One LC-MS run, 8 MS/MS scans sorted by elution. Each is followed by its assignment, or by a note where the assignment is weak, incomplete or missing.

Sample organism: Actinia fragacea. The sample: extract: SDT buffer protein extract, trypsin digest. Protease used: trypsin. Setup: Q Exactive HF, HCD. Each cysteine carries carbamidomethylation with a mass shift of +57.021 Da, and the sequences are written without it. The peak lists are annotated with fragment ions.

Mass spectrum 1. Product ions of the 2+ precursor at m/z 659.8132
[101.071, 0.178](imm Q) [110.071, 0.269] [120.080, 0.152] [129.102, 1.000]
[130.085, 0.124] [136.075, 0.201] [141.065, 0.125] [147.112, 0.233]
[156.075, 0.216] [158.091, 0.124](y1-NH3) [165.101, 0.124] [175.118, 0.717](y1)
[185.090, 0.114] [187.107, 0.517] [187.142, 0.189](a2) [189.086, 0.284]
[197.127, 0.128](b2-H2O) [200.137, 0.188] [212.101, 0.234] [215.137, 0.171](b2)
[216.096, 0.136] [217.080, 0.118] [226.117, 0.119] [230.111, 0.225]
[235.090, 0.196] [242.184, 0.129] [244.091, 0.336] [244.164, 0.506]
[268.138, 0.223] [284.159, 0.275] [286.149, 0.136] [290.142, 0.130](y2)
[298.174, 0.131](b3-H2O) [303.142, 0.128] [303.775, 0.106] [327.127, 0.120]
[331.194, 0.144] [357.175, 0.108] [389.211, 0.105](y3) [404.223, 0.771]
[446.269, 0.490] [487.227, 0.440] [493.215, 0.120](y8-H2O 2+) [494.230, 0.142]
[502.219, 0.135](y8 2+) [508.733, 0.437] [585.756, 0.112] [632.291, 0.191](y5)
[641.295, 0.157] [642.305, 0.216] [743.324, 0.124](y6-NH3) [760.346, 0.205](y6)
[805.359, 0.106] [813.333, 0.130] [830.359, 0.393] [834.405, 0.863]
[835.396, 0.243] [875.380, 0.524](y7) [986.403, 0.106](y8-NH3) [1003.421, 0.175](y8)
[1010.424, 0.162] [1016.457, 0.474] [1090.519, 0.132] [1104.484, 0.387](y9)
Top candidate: LTTQDQNEVDR
Estimated confidence: firm, 99%
Competing matches: none close
Formula: C52H87N17O23
Precursor mass error: -3.2 ppm
Stretches of unproven order: L1-T2, N7-E8

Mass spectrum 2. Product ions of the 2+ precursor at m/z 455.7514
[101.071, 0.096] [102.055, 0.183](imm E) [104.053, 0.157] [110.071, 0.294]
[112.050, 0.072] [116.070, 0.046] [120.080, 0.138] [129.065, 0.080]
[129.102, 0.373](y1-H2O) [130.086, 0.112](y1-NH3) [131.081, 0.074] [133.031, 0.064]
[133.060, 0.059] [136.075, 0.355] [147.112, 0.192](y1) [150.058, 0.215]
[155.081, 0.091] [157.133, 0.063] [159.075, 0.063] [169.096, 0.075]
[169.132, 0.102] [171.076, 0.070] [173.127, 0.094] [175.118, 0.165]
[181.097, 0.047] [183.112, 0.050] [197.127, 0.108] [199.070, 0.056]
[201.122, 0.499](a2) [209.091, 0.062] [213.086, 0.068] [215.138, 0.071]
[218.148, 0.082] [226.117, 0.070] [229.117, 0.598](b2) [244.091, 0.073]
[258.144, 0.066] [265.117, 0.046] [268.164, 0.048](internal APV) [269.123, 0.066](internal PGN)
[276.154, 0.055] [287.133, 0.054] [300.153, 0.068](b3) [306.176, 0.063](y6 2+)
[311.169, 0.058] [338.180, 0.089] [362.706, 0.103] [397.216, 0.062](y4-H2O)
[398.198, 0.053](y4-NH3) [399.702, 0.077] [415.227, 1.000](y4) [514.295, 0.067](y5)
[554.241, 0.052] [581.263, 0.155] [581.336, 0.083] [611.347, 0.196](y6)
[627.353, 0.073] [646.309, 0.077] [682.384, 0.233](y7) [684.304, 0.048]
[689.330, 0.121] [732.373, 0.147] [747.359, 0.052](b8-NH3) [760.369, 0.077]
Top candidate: VEAPVPGNK
Estimated confidence: firm, 99%
Competing matches: none close
Formula: C40H67N11O13
Precursor mass error: -4.1 ppm
Stretches of unproven order: V1-E2, P6-N8

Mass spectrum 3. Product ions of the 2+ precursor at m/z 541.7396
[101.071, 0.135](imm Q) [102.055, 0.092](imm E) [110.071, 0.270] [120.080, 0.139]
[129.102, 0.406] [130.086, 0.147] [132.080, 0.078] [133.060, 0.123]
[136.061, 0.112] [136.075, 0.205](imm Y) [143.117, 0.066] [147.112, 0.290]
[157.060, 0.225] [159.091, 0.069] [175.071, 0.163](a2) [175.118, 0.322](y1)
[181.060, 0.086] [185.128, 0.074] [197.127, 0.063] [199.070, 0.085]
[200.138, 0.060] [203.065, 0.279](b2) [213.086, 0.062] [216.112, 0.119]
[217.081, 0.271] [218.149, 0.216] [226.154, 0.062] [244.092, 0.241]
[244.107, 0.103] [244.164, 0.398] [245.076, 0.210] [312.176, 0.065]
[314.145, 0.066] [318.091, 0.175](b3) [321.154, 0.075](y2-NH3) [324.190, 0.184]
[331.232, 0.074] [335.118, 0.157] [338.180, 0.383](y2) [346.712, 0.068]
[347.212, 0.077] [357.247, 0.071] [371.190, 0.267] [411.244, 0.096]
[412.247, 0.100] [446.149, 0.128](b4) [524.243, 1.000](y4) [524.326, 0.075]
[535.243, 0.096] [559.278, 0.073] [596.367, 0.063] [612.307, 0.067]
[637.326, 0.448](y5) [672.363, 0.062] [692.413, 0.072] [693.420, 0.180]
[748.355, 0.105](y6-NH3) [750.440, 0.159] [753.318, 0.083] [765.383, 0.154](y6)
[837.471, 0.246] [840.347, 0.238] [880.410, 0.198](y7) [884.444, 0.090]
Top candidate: SDDQIGEYR
Estimated confidence: firm, 99%
Competing matches: none close
Formula: C44H67N13O19
Precursor mass error: -2.7 ppm
Stretches of unproven order: S1-D2, G6-E7

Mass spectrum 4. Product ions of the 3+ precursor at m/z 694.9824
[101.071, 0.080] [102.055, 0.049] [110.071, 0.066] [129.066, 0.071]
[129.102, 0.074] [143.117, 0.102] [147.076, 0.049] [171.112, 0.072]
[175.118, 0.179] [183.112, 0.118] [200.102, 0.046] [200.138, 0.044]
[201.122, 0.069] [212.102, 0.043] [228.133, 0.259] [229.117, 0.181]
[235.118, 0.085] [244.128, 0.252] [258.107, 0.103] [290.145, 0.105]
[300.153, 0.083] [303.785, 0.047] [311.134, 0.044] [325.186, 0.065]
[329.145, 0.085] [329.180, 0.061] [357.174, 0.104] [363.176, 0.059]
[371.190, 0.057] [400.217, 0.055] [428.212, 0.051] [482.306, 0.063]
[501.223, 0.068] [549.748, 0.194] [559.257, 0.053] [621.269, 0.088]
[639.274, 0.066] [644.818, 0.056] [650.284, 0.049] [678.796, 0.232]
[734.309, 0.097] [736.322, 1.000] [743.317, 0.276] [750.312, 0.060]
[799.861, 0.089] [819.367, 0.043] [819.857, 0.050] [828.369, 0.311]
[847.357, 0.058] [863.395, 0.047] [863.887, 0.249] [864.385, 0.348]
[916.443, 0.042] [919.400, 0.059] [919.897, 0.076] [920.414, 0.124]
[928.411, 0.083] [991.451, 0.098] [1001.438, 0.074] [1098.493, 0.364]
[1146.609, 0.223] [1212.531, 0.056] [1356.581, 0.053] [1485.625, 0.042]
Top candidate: not identified

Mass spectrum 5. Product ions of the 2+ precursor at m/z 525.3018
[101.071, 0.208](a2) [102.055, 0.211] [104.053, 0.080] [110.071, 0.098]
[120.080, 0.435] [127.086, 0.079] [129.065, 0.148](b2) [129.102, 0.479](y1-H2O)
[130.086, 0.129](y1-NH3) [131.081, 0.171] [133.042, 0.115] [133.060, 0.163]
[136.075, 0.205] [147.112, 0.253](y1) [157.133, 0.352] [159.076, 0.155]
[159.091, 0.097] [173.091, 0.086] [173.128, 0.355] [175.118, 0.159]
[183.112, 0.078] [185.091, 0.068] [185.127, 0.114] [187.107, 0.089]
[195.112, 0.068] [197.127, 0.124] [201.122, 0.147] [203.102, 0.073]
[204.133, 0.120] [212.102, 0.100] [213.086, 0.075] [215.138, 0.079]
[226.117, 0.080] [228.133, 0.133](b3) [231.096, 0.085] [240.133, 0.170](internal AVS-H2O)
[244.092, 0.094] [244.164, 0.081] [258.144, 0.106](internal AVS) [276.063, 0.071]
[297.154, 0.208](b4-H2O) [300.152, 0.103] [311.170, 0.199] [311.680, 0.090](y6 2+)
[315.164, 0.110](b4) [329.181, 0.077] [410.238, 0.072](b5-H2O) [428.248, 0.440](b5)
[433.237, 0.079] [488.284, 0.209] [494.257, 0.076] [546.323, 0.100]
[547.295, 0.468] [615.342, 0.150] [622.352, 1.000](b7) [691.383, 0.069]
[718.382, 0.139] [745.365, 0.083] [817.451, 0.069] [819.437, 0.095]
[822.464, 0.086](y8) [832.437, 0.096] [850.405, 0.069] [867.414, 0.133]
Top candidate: GAVSLPPPPSK
Estimated confidence: firm, 99%
Competing matches: none close
Formula: C48H80N12O14
Precursor mass error: -2.5 ppm
Stretches of unproven order: G1-A2, P8-S10

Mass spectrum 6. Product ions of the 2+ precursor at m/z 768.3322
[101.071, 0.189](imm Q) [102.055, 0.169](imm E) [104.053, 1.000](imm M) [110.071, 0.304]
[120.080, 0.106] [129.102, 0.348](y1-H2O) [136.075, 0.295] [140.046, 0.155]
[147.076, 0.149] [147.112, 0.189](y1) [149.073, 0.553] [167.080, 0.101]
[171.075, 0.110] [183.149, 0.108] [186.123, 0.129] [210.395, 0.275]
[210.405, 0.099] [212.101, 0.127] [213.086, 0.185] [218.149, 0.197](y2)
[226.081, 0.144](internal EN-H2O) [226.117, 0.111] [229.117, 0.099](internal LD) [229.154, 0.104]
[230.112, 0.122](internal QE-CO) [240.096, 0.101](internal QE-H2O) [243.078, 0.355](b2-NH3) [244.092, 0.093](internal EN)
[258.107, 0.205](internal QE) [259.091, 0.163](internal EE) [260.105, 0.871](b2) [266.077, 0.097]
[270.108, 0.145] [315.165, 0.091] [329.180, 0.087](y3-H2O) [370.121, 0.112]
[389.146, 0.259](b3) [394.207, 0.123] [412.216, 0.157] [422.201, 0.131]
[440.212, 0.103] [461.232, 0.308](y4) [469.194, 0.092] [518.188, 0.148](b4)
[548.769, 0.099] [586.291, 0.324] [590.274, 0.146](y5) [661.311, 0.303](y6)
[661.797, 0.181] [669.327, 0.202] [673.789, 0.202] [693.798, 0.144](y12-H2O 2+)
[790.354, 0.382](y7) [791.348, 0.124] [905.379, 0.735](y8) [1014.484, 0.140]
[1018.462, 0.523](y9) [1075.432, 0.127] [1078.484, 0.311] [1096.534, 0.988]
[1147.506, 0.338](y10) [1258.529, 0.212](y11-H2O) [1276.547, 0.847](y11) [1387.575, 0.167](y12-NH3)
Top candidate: MQEELDEAENEAK
Estimated confidence: good, 90%
Competing matches: none close
Formula: C61H98N16O28S
Precursor mass error: +2.7 ppm
Stretches of unproven order: M1-Q2, N10-E11

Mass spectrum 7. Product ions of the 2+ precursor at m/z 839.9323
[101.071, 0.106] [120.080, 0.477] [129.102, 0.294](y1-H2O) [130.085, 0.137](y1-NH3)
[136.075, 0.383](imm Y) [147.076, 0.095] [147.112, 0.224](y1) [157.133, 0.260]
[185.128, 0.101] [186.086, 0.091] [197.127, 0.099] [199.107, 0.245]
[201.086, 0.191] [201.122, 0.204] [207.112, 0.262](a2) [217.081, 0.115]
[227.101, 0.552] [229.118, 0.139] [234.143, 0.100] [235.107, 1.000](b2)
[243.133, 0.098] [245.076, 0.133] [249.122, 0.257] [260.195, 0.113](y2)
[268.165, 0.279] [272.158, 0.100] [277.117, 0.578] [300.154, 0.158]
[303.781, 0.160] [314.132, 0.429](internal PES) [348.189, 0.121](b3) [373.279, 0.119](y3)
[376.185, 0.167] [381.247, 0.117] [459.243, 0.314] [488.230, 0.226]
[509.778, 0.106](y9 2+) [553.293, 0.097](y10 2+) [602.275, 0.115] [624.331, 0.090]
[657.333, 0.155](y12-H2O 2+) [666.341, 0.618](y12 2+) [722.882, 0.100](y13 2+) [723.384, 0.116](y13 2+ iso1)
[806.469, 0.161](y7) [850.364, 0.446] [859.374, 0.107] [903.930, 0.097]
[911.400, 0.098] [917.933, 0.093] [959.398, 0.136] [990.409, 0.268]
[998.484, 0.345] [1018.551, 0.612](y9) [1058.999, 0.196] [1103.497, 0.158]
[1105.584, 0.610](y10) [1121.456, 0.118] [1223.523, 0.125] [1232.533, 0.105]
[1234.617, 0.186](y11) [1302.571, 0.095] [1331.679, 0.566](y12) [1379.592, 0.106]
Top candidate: YALPESPDGNYVLLK
Estimated confidence: firm, 99%
Competing matches: none close
Formula: C78H119N17O24
Precursor mass error: -6.8 ppm
Stretches of unproven order: Y1-A2, P7-D8, G9-V12

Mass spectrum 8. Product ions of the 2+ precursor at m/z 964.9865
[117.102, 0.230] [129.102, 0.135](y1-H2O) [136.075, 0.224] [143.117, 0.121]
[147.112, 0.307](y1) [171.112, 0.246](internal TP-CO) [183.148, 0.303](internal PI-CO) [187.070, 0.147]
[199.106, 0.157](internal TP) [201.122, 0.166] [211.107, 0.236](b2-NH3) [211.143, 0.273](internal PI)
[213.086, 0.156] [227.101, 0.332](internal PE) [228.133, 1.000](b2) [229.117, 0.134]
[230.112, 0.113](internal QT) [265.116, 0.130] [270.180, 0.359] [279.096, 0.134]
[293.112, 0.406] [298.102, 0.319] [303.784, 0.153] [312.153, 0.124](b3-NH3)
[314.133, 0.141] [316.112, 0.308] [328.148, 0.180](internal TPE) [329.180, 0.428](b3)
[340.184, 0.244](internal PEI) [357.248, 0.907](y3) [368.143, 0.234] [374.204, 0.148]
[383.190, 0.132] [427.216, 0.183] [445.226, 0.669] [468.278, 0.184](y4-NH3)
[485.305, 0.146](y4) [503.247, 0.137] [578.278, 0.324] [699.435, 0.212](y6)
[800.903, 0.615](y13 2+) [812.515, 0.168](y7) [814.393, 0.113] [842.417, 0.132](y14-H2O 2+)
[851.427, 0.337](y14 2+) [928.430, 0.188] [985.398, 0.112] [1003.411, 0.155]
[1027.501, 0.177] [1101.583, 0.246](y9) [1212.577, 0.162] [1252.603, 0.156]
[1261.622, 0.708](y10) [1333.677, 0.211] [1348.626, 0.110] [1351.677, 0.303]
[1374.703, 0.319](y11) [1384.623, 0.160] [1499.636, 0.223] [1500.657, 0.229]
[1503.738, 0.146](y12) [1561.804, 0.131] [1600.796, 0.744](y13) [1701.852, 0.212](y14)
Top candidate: VQTPEICCELTLQPIK
Estimated confidence: firm, 99%
Competing matches: none close
Formula: C83H141N21O27S2
Precursor mass error: -8.4 ppm
Stretches of unproven order: V1-Q2, C8-E9, T11-L12, P14-I15